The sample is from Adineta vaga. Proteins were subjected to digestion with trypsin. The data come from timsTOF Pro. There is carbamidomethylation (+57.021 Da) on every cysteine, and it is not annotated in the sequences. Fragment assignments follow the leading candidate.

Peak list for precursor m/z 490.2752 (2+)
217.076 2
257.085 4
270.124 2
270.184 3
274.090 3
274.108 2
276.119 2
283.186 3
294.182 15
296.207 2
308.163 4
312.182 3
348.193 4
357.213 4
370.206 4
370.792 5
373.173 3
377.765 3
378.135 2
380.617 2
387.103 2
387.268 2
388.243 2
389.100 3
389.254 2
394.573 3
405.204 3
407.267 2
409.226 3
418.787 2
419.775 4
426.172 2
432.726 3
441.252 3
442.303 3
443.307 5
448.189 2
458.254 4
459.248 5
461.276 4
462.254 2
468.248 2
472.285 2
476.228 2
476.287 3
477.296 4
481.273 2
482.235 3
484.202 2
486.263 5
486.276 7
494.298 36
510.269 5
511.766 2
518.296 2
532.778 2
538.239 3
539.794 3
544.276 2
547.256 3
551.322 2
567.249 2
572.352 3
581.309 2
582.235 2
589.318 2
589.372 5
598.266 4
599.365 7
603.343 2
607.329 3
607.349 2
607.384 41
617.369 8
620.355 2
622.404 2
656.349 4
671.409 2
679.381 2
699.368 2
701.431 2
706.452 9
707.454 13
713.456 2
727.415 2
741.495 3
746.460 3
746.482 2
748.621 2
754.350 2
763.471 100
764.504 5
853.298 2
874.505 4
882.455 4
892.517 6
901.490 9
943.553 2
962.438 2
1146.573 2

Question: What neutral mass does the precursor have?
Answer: Multiplying (m/z − 1.00728) by 2 gives a neutral mass of 978.536 Da.

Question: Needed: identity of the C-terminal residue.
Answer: K, that is, lysine.

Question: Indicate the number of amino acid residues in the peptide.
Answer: The peptide has 9 residues.

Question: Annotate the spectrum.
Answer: y(2) +FK at 294.182; y(3) +L at 407.267; y(4) +S at 494.298; y(5) +I at 607.384; y(6) +V at 706.452; y(7) +G at 763.471; y(8) +E at 892.517; b(3) +SEG at 274.108; b(4) +V at 373.173; b(5) +I at 486.263; y(3)-H2O at 389.254; y(4)-H2O at 476.287; y(5)-H2O at 589.372; y(8)-H2O at 874.505; b(5)-H2O at 468.248; prec-H2O^2 at 481.273; int(GVI) at 270.184; int(SLF) at 348.193; int(GVIS) at 357.213; int(ISLF) at 461.276

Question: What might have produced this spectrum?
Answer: SEGVISLFK
How sure: 0.99

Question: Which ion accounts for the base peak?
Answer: The ion y(7) accounts for m/z 763.471: the last 7 residues (GVISLFK), charge 1+.